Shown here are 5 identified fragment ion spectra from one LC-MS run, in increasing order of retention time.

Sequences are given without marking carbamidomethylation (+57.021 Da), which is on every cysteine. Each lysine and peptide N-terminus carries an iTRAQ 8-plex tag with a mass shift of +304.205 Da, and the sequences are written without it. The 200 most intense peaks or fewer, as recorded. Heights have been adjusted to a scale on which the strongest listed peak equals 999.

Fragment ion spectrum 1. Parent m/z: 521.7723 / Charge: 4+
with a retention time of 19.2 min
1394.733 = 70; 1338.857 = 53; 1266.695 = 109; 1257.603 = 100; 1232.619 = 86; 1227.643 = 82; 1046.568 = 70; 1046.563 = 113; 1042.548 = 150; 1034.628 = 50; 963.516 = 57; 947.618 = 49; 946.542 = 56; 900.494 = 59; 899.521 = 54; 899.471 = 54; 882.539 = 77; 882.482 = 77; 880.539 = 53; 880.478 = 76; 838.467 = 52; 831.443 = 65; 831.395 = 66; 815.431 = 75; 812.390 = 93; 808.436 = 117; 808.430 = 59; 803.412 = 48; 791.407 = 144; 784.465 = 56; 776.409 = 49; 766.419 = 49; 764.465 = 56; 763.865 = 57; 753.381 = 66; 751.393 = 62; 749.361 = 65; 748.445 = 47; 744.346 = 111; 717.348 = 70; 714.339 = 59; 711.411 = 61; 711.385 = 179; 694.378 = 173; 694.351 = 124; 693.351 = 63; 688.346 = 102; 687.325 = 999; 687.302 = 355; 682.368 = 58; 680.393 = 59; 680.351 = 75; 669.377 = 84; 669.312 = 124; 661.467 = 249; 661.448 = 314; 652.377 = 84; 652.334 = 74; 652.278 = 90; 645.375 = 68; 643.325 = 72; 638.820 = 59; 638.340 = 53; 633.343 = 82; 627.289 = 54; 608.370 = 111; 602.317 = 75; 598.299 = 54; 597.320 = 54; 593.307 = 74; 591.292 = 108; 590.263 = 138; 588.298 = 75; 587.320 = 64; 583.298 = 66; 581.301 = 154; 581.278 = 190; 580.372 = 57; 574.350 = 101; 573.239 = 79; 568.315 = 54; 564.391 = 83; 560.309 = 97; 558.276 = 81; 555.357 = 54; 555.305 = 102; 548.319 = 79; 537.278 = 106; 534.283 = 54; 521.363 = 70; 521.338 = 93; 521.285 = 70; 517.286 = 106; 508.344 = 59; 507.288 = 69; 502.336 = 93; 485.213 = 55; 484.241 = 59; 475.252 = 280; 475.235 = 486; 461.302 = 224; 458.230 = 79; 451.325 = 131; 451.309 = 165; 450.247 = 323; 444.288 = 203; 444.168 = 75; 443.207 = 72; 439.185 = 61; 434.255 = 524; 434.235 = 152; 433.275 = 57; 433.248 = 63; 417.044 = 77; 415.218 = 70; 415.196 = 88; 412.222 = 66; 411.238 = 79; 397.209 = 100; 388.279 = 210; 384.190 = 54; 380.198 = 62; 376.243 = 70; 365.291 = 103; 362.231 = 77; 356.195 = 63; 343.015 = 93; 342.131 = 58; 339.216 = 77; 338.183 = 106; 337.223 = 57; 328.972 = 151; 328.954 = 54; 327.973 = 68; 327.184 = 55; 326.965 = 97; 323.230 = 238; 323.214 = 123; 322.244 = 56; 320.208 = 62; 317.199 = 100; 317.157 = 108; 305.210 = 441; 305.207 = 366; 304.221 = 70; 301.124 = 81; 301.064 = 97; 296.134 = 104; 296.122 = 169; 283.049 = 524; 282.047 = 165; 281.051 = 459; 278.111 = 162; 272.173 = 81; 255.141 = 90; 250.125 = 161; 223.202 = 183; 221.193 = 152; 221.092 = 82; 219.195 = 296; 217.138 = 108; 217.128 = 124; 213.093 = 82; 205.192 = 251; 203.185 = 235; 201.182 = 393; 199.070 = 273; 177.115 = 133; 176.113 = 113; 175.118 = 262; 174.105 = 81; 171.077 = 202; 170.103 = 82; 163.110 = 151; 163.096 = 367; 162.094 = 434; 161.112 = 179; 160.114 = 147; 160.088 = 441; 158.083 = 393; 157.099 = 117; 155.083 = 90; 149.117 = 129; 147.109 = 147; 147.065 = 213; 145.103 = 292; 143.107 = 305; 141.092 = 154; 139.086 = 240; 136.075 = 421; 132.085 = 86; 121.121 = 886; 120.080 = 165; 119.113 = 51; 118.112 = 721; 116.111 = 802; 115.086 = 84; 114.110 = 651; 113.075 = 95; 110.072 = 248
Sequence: RPPEDFETPPGERPR, 0.90
Matched intensity: 20%
Bond coverage: 10 of 14
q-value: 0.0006
Protein: General transcription factor IIIC subunit 2 (GTF3C2, A0ABI7X5F4)
Protein positions: 170-184
Organism: Felis catus
Residues whose order the peaks leave open: P3-E4, P10-R13
Interpreted peaks:
- 175.118: y1
- 272.173: y2
- 711.385: y6
- 356.195: y6 2+
- 808.436: y7
- 593.307: y10 2+
- 763.865: y13 2+
- 812.390: y14 2+
- 784.465: b4
- 899.471: b5
- 450.247: b5 2+
- 1046.563: b6
- 588.298: b7 2+
- 638.820: b8 2+
- 255.141: y2-NH3
- 411.238: y3-NH3
- 597.320: y5-NH3
- 694.351: y6-NH3
- 791.407: y7-NH3
- 1042.548: p 2+
- 305.210: intact tag
- 114.110: reporter ion
- 116.111: reporter ion
- 118.112: reporter ion
- 119.113: reporter ion
- 121.121: reporter ion

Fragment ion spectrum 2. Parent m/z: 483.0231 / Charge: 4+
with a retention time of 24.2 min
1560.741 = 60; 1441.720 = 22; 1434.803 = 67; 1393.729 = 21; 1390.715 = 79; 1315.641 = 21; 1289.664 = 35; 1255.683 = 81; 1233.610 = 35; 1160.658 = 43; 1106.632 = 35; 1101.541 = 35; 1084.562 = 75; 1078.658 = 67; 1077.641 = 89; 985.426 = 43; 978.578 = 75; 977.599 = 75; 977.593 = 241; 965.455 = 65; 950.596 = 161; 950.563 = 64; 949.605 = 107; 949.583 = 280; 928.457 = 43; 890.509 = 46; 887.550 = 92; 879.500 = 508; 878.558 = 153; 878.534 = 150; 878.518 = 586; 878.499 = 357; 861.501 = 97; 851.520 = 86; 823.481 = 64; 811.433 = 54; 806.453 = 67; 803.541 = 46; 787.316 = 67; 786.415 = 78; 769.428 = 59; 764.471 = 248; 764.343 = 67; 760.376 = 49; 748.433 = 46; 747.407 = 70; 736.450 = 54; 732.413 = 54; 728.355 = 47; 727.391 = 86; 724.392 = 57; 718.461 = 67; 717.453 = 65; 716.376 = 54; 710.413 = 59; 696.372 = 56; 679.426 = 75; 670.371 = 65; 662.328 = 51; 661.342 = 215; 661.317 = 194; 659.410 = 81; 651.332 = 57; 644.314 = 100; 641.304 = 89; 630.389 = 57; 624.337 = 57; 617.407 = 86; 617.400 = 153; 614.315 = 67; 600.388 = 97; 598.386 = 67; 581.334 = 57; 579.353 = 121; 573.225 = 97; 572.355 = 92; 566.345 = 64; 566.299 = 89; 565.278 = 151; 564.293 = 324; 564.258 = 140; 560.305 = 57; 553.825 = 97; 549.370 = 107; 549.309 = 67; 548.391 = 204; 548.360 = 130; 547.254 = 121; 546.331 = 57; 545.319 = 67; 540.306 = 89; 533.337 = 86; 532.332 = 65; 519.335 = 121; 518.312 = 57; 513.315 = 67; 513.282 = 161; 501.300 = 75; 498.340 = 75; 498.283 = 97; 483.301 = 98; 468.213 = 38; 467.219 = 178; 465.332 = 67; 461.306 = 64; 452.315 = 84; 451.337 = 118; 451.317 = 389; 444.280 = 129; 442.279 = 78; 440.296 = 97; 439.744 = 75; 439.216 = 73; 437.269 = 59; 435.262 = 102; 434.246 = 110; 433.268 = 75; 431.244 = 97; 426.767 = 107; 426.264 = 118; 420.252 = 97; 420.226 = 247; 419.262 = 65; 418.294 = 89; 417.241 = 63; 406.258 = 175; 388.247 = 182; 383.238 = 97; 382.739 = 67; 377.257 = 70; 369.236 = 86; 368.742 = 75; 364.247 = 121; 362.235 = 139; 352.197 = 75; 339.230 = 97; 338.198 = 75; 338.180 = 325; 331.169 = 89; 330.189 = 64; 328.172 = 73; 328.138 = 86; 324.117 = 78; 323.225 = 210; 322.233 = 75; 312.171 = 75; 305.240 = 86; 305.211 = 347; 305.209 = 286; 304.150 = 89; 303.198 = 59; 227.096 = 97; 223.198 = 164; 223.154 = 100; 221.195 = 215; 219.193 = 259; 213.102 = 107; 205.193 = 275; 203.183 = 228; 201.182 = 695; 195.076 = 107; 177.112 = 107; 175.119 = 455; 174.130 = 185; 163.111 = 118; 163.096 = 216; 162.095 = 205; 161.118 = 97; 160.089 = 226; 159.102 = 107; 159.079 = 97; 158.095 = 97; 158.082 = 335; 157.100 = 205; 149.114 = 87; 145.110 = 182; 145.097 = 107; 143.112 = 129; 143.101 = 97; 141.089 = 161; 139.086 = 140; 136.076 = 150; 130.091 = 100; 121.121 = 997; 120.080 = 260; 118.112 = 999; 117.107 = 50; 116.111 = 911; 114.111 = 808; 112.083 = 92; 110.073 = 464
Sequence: RGVFNVQM(ox)EPK, 0.90
Matched intensity: 26%
Bond coverage: 7 of 10
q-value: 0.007
Protein: Eukaryotic translation initiation factor 2 subunit 1 (EIF2S1, A0ABI8AB23)
Protein positions: 266-276
Organism: Felis catus
Residues whose order the peaks leave open: G2-V3, Q7-E9
Interpreted peaks:
- 451.317: y1
- 548.360: y2
- 461.306: b1
- 617.400: b3
- 764.471: b4
- 382.739: b4 2+
- 878.518: b5
- 977.593: b6
- 659.410: y3-H2O
- 1393.729: y9-H2O
- 501.300: b2-NH3
- 600.388: b3-NH3
- 861.501: b5-NH3
- 431.244: b5-NH3 2+
- 949.583: a6
- 305.211: intact tag
- 114.111: reporter ion
- 116.111: reporter ion
- 117.107: reporter ion
- 118.112: reporter ion
- 121.121: reporter ion

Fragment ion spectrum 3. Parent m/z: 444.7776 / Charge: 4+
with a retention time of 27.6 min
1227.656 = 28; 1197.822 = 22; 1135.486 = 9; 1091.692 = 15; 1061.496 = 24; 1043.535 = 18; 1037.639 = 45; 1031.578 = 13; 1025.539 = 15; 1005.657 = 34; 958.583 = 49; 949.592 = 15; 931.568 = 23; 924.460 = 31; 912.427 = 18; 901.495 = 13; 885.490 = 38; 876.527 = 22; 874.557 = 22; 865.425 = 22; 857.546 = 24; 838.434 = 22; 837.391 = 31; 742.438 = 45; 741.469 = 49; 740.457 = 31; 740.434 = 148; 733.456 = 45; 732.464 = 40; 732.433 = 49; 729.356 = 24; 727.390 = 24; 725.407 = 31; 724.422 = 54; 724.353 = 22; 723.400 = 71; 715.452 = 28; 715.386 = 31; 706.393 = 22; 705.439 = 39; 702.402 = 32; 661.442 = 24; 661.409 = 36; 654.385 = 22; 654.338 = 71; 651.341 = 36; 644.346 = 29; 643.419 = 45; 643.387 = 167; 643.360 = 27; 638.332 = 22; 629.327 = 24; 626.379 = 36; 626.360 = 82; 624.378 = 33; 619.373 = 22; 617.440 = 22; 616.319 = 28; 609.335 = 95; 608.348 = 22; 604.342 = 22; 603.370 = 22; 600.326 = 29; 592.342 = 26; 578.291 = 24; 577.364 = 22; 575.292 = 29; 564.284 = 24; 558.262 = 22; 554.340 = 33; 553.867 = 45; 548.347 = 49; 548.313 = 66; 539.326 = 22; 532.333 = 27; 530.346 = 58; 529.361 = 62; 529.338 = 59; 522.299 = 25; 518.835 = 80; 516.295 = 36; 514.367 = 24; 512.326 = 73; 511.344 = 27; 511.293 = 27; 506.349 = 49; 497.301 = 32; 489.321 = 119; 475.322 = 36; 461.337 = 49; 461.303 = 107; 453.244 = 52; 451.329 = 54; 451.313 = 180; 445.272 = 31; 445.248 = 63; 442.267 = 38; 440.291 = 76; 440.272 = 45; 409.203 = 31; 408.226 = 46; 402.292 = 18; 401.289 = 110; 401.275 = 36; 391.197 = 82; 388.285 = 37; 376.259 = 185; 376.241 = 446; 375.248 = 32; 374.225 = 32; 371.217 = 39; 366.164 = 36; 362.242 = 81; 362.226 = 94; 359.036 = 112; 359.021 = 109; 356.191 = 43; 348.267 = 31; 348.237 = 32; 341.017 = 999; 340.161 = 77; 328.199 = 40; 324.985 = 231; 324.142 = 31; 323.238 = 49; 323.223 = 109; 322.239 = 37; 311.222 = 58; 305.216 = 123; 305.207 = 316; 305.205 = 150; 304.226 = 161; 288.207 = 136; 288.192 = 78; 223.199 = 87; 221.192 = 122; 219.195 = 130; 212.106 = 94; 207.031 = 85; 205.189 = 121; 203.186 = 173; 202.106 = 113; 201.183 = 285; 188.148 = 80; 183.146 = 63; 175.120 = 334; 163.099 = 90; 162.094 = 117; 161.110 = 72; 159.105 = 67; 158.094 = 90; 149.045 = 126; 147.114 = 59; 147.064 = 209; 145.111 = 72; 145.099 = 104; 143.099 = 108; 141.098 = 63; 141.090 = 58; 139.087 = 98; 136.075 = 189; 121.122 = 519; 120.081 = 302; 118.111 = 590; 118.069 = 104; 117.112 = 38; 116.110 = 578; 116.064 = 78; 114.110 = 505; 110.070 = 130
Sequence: ALKDPNQLIR, 0.90
Matched intensity: 26%
Bond coverage: 6 of 9
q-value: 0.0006
Protein: AP-3 complex subunit beta (AP3B1, A0ABI7Y2X3)
Protein positions: 123-132
Organism: Felis catus
Residues whose order the peaks leave open: A1-D4
Interpreted peaks:
- 175.120: y1
- 288.207: y2
- 401.289: y3
- 529.338: y4
- 643.387: y5
- 740.434: y6
- 518.835: b4 2+
- 624.378: b6 2+
- 158.094: y1-NH3
- 512.326: y4-NH3
- 626.360: y5-NH3
- 838.434: y7-NH3
- 461.337: a2
- 440.272: p-H2O 4+
- 114.110: reporter ion
- 116.110: reporter ion
- 117.112: reporter ion
- 118.111: reporter ion
- 121.122: reporter ion
- 402.292: y3 13C

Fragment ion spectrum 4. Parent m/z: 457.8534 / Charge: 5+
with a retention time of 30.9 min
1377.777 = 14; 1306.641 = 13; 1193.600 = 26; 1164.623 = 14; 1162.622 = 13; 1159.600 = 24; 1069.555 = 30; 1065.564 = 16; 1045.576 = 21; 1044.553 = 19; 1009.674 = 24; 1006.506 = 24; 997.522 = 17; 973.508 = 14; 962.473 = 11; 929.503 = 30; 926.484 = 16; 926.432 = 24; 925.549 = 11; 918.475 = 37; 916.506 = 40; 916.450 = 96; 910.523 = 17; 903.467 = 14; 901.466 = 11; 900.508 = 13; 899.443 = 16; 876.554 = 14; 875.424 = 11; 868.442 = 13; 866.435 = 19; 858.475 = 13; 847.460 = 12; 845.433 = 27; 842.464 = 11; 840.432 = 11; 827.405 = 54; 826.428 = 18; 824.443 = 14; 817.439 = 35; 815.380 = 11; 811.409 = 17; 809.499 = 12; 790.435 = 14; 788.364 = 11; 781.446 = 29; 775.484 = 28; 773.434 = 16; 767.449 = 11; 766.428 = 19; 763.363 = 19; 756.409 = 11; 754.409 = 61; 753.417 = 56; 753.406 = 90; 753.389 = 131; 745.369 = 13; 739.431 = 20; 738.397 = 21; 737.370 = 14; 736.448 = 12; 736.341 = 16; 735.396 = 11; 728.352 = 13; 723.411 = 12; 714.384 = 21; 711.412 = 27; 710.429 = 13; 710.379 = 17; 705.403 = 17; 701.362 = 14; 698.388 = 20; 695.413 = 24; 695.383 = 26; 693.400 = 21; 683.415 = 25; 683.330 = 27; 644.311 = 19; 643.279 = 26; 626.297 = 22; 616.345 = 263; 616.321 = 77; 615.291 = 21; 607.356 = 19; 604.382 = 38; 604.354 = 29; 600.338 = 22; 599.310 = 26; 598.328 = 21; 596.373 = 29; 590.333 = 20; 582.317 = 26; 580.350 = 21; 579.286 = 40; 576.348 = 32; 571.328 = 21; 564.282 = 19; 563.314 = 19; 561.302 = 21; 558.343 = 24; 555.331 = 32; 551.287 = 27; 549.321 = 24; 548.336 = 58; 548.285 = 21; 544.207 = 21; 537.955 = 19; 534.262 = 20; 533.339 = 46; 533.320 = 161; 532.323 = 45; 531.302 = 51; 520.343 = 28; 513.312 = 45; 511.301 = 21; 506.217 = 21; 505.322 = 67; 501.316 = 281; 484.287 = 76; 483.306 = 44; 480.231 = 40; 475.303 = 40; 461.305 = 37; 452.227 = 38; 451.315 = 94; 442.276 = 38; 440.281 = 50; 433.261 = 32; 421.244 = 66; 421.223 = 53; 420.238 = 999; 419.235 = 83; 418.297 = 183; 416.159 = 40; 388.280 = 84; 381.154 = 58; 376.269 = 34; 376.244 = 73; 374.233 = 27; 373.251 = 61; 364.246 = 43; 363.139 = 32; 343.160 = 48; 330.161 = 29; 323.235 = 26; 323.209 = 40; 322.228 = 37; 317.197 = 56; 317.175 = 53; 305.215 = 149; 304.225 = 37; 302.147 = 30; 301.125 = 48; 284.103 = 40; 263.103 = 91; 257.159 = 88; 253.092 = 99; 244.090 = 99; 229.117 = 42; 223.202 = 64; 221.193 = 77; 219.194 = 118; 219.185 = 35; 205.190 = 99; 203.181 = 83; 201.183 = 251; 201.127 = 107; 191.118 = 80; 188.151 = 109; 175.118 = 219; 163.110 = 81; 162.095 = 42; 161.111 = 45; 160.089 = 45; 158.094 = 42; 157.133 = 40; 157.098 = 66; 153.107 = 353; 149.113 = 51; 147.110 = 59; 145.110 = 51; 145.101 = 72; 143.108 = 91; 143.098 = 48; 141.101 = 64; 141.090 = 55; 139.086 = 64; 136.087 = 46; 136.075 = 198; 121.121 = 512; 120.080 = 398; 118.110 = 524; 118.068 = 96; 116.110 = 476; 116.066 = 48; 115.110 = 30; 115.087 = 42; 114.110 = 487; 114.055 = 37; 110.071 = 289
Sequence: DLAAFDKYHDQVVR, 0.99
Matched intensity: 42%
Bond coverage: 9 of 13
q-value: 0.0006
Protein: Leukotriene A(4) hydrolase (LTA4H, A0ABI7XWI5)
Protein positions: 582-595
Organism: Felis catus
Residues whose order the peaks leave open: A4-K7
Interpreted peaks:
- 175.118: y1
- 373.251: y3
- 501.316: y4
- 616.345: y5
- 753.406: y6
- 916.450: y7
- 561.302: y11 3+
- 420.238: b1
- 533.320: b2
- 604.354: b3
- 158.094: y1-NH3
- 257.159: y2-NH3
- 484.287: y4-NH3
- 598.328: y5-H2O
- 599.310: y5-NH3
- 735.396: y6-H2O
- 899.443: y7-NH3
- 868.442: y12-NH3 2+
- 997.522: b12-H2O 2+
- 505.322: a2
- 343.160: int. DQV
- 110.071: immonium H
- 136.075: immonium Y
- 114.110: reporter ion
- 115.110: reporter ion
- 116.110: reporter ion
- 118.110: reporter ion
- 121.121: reporter ion
- 421.244: b1 13C
- 754.409: y6 13C

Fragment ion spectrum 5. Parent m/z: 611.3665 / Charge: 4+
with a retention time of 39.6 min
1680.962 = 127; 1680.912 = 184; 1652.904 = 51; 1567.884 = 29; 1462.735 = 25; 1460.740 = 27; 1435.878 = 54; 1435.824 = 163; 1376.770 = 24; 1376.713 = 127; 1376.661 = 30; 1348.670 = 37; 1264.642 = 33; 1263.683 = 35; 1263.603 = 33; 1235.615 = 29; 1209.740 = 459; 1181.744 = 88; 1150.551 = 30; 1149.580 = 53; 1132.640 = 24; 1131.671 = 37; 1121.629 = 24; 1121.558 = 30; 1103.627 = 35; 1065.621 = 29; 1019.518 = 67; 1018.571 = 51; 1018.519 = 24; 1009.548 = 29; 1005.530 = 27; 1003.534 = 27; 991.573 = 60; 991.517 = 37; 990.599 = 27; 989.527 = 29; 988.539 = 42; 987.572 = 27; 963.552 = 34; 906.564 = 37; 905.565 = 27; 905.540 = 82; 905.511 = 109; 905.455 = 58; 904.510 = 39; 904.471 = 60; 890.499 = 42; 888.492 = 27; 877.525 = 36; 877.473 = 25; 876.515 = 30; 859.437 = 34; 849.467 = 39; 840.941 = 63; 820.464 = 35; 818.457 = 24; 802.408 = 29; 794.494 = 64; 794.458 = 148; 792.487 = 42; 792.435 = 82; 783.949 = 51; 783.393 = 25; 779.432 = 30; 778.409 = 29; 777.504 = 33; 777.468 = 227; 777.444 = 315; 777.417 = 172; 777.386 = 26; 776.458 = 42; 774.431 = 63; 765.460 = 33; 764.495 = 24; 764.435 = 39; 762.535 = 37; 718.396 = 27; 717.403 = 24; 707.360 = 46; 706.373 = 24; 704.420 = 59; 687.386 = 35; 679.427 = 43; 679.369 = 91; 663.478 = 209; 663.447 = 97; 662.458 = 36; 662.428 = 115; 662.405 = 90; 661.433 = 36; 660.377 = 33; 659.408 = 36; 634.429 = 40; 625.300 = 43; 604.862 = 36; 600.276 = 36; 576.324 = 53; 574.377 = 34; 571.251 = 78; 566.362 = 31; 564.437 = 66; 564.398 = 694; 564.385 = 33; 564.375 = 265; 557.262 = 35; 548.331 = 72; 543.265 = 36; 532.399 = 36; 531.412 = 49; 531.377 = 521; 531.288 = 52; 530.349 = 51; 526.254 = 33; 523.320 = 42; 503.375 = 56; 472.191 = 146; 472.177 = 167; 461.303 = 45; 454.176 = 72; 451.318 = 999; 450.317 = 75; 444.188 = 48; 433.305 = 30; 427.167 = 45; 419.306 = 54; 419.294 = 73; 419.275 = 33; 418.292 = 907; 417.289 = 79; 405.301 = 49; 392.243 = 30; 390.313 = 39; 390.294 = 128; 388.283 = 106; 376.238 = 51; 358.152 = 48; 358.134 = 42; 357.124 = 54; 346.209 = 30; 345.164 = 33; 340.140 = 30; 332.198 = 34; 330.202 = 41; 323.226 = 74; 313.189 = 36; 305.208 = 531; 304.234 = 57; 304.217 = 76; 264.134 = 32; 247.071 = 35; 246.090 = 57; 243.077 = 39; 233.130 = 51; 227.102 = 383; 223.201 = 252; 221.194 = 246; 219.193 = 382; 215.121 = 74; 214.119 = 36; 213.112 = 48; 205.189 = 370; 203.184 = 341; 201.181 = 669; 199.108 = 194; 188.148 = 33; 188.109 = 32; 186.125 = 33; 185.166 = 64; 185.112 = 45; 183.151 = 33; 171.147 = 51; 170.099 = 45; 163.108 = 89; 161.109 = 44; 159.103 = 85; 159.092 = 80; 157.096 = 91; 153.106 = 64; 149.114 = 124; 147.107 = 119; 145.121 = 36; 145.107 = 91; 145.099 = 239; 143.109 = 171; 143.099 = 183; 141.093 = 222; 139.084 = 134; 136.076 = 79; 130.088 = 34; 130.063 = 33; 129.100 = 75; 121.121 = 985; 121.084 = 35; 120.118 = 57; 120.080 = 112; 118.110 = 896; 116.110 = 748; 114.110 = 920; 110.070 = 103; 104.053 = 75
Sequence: ILMDKPEMNVVLK, 0.99
Matched intensity: 44%
Bond coverage: 11 of 12
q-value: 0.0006
Protein: Aminopeptidase (NPEPPS, A0ABI7XWW4)
Protein positions: 559-571
Organism: Felis catus
Residues whose order the peaks leave open: P6-E7
Interpreted peaks:
- 451.318: y1
- 564.398: y2
- 663.478: y3
- 762.535: y4
- 418.292: b1
- 531.377: b2
- 662.428: b3
- 777.444: b4
- 1209.740: b5
- 1435.824: b7
- 783.949: b8 2+
- 1680.912: b9
- 890.499: b10 2+
- 433.305: y1-H2O
- 990.599: y6-NH3
- 987.572: b12-H2O 2+
- 390.294: a1
- 503.375: a2
- 634.429: a3
- 1181.744: a5
- 571.251: int. PEMNV
- 679.369: int. MDK
- 104.053: immonium M
- 305.208: intact tag
- 114.110: reporter ion
- 116.110: reporter ion
- 118.110: reporter ion
- 120.118: reporter ion
- 121.121: reporter ion
- 419.294: b1 13C

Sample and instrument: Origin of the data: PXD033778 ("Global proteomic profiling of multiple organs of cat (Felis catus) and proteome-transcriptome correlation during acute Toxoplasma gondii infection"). Source organism: Felis catus. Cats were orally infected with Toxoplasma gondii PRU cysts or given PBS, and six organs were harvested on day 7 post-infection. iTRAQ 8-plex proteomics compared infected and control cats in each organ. Experimental condition: time: 7 days post-infection. Digest: trypsin. The mass spectrometer used for acquisition was TripleTOF 5600.